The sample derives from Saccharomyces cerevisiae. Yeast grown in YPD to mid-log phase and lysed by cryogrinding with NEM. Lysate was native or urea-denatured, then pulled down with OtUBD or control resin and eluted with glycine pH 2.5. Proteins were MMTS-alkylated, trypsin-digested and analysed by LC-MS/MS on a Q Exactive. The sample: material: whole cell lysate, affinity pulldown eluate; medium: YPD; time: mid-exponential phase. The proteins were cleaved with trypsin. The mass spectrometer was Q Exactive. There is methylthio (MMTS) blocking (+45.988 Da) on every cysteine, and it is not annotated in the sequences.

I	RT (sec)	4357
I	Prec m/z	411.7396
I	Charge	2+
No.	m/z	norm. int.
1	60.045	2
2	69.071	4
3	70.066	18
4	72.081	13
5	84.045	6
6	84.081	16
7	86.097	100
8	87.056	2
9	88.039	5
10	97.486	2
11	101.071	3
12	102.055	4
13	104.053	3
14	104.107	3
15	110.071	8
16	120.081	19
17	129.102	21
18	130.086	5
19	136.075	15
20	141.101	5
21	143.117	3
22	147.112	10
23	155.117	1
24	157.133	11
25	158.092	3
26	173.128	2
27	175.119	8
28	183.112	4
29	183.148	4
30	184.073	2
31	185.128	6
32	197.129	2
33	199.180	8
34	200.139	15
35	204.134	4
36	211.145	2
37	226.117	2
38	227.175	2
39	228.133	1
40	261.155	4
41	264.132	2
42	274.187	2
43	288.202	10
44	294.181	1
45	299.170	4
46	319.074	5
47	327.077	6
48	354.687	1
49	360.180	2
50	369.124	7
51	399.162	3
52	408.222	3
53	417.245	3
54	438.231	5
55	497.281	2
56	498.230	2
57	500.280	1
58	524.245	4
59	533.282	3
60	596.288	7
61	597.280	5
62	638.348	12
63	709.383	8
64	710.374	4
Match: IASISGFK (confidence 98%)
Mods: none; Calculated monoisotopic mass: 821.4647 Da; Error: -0.1 ppm; Intensity explained: 48%; Cleavages seen: 5 of 7; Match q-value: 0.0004; Order taken from the database: S3-I4, S5-G6
Ion assignments:
* 60.045 = immonium S
* 84.081 = immonium K-NH3
* 86.097 = immonium L/I
* 120.081 = immonium F
* 129.102 = y1-H2O
* 130.086 = y1-NH3
* 147.112 = y1
* 157.133 = a2
* 185.128 = b2
* 294.181 = y2
* 438.231 = y4
* 638.348 = y6
* 709.383 = y7